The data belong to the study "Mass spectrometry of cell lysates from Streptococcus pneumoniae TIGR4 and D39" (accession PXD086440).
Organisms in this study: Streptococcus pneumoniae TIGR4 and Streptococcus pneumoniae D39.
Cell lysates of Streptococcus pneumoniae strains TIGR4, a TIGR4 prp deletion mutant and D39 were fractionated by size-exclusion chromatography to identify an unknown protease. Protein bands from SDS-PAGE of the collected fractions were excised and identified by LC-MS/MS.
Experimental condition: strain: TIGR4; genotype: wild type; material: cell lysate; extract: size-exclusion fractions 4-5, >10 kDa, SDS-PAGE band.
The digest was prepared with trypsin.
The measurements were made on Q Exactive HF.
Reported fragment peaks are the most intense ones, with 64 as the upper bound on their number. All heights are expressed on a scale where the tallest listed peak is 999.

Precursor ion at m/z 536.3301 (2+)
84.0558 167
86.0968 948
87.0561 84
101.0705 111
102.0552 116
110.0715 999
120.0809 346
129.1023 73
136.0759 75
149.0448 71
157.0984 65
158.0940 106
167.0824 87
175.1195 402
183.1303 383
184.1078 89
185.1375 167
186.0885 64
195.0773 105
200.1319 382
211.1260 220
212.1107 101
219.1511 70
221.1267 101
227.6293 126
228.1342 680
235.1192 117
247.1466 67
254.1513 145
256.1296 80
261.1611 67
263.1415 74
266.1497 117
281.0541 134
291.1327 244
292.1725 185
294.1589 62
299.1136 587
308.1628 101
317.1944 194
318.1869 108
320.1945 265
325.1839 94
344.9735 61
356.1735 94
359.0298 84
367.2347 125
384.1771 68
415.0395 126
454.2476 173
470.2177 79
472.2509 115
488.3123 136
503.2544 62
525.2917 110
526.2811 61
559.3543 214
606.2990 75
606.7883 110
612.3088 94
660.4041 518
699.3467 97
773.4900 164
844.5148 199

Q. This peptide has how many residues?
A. Number of residues: 10.

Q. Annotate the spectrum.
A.
* 175.1195 = y1 +R
* 488.3123 = y4 +TVL
* 559.3543 = y5 +A
* 660.4041 = y6 +T
* 773.4900 = y7 +L
* 844.5148 = y8 +A
* 228.1342 = b2 +LN
* 158.0940 = y1-NH3
* 86.0968 = imm. L/I
* 87.0561 = imm. N

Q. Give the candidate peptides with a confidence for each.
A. LNALTATVLR - 99%